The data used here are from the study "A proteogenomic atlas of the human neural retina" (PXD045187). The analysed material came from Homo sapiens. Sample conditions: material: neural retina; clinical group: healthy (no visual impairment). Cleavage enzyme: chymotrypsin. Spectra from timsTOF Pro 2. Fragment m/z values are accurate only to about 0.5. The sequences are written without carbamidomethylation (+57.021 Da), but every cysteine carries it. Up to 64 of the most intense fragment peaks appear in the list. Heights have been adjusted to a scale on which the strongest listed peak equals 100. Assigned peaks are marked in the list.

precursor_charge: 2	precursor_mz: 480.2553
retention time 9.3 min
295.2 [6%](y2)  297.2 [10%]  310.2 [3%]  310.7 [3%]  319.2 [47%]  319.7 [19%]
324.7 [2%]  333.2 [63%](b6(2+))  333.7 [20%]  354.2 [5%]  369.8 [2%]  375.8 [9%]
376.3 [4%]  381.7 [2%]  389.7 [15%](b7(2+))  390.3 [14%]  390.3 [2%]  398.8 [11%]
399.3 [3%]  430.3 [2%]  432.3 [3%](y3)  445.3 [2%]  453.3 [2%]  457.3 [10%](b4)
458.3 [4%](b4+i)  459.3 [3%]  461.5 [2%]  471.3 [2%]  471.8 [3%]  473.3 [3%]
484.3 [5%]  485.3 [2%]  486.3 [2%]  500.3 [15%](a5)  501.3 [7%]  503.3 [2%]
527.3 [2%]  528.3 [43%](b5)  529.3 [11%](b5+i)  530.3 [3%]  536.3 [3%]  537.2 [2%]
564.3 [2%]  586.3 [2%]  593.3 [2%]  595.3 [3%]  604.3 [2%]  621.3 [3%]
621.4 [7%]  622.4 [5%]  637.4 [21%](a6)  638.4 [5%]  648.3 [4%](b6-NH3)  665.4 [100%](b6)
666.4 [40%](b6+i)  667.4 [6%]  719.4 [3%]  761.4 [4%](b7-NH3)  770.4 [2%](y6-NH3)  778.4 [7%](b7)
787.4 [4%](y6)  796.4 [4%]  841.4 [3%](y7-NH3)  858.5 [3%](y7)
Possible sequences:
* TARQAHLY [firm, 99%]
Molecular formula: C42H66N14O12 | Matched intensity: 60% | Stretches of unproven order: R3-Q4